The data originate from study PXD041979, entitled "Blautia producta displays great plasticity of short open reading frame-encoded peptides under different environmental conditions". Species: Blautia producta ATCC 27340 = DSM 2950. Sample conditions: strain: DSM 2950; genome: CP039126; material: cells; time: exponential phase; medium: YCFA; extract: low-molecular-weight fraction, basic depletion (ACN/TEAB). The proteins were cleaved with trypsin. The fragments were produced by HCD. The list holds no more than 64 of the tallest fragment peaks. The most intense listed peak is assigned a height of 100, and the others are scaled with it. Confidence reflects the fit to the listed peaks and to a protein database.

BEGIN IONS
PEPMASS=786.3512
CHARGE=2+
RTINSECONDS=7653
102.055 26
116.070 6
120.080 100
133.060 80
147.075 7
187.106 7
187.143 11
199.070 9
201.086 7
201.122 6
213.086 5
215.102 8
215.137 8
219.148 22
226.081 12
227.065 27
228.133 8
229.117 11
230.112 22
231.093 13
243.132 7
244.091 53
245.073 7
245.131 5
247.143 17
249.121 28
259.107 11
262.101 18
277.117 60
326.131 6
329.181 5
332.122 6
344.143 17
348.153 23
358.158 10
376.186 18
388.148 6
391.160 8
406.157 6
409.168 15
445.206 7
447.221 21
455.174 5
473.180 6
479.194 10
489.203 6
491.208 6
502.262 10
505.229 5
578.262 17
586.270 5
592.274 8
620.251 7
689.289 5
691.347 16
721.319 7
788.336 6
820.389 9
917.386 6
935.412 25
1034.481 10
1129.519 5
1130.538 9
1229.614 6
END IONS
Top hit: VFEAMLEDVEFEN
P(correct): 99%
Next best: none in contention
Elemental formula: C70H102N14O25S
Protein match: DUF1292 domain-containing protein (GXM18_20590, A0ABX6JC28)
Location: 76-88
Annotated peaks: 133.060 y1, 262.101 y2, 409.168 y3, 247.143 b2, 376.186 b3, 447.221 b4, 578.262 b5, 691.347 b6, 820.389 b7, 935.412 b8, 1034.481 b9, 244.091 y2-H2O, 245.073 y2-NH3, 391.160 y3-H2O, 620.251 y5-NH3, 219.148 a2, 187.106 internal DV-CO, 201.086 internal EA, 201.122 internal VE-CO, 215.102 internal DV, 215.137 internal LE-CO, 229.117 internal VE, 243.132 internal LE, 245.131 internal ML, 249.121 internal FE-CO, 259.107 internal FE-H2O, 277.117 internal FE, 326.131 internal EDV-H2O, 344.143 internal EDV, 348.153 internal FEA, 358.158 internal LED, 388.148 internal EFE-H2O, 406.157 internal EFE, 479.194 internal FEAM, 489.203 internal MLED, 491.208 internal DVEF, 505.229 internal VEFE, 102.055 Imm-E, 120.080 Imm-F